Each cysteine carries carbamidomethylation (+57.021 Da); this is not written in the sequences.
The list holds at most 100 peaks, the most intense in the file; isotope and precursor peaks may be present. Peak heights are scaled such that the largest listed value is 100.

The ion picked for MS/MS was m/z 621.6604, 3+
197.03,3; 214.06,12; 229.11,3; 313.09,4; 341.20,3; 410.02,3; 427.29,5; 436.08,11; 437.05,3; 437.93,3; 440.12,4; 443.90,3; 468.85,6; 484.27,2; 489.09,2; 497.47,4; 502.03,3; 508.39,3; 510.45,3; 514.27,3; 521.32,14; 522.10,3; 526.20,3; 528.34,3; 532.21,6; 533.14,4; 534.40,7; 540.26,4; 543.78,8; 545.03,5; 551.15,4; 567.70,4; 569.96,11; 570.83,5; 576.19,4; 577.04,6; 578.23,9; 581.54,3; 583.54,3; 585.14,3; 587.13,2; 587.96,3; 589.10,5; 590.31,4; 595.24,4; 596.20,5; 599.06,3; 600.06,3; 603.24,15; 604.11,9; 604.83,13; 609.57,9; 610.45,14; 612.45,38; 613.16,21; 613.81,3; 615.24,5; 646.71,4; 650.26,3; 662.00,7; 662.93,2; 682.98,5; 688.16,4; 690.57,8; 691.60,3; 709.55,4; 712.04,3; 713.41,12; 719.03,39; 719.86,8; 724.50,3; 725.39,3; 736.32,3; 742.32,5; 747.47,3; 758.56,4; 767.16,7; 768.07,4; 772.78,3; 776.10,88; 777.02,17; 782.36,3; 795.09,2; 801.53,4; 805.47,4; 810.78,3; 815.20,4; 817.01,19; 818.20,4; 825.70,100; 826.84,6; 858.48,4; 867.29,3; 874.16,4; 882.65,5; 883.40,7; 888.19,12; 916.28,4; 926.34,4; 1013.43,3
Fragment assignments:
| m/z | ion |
|---|---|
| 214.06 | b2 |
| 427.29 | b4 |
| 484.27 | b5 |
| 532.21 | y6 |
| 569.96 | y12++ |
| 609.57 | b13++ |
| 612.45 | b7 |
| 690.57 | y15++ |
| 719.03 | y16++ |
| 776.10 | y17++ |
| 825.70 | y18++ |
Proposed sequence: VNVNGGAIAMGHPLGATGAR
Chance of being right: 99%
Runners-up: nothing close
Elemental formula: C78H131N27O24S | Calculated mass: 1861.9581 Da | Bonds covered: 8 of 19 | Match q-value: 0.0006 | Precursor neutral mass: 1861.959 Da | Stretches of unproven order: V1-N2, G6-A7, A9-P13, G15-R20

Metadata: The digesting enzyme was trypsin. Tandem mass spectra were obtained by CID. Fragment tolerance: 0.5 m/z.